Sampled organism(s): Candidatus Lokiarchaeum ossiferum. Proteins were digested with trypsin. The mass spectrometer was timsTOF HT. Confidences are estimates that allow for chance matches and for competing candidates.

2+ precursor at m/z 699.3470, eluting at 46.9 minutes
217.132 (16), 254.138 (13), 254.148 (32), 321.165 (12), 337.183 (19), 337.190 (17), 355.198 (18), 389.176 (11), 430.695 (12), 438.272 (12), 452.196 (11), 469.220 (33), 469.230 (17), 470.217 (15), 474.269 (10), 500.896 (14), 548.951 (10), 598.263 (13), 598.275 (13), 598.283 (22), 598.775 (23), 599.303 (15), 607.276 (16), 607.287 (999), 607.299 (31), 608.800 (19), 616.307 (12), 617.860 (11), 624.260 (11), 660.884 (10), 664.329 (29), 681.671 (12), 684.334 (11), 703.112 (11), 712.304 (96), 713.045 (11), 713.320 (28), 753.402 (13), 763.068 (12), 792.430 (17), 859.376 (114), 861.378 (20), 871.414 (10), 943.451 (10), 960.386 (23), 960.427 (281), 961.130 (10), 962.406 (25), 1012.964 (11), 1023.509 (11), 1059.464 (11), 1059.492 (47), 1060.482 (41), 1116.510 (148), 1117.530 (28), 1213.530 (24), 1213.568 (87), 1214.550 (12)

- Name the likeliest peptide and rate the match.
  ALPGVTFNEMYR - almost certain

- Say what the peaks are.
  internal PGV	254.15
internal PGVT	355.20
b5	438.27
y3-17	452.20
y3	469.22
y4	598.26
y10-18^2	598.28
y10-17^2	598.78
y10^2	607.29
internal PGVTFN	616.31
y5	712.30
y6	859.38
y7	960.43
y8	1059.49
y9	1116.51
y10	1213.57